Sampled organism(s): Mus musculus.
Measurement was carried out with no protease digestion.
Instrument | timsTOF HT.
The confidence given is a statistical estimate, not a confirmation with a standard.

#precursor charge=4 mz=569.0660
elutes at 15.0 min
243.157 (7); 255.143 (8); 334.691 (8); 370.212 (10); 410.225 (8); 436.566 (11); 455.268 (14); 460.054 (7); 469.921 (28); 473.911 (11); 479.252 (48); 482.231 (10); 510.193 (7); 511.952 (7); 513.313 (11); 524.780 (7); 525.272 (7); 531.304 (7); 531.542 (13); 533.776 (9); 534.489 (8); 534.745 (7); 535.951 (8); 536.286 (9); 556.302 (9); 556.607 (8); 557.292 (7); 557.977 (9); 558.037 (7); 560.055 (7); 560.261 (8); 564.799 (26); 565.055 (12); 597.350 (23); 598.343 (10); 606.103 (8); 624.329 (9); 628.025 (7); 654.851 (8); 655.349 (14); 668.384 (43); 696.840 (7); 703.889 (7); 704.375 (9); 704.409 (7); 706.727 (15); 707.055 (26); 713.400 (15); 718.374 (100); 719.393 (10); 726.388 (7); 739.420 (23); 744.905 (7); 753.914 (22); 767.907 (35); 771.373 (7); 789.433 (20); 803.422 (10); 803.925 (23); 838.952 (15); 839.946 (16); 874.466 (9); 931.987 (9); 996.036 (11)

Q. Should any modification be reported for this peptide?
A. Nope.

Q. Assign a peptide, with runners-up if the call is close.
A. PQGQRDLDRIAGQVAAANKKH, very likely

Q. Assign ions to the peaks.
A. y5+ = 597.350, y6+ = 668.384, y6++ = 334.691, y7+ = 739.420, y7++ = 370.212, y13+++ = 455.268, y15+++ = 531.304, y18++ = 996.036, b9++ = 533.776, b12+++ = 436.566, b13++ = 718.374, b13+++ = 479.252, b14++ = 767.907, b15++ = 803.422, b15+++ = 535.951, b16++ = 838.952, b17++ = 874.466, b20+++ = 706.727, a3+ = 255.143, precursor-NH3++++ = 564.799, b15+++ isotope = 536.286, precursor-NH3++++ isotope = 565.055, b20+++ isotope = 707.055

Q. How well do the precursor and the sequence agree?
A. The calculated value is m/z 569.0610, and the resulting error is +8.8 ppm.

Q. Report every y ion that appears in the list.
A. y5, y6, y7, y13, y15 and y18.

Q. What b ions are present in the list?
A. b9, b12, b13, b14, b15, b16, b17 and b20.

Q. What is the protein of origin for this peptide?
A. Small ribosomal subunit protein eS19 (Rps19, Q9CZX8), residues 125 to 145.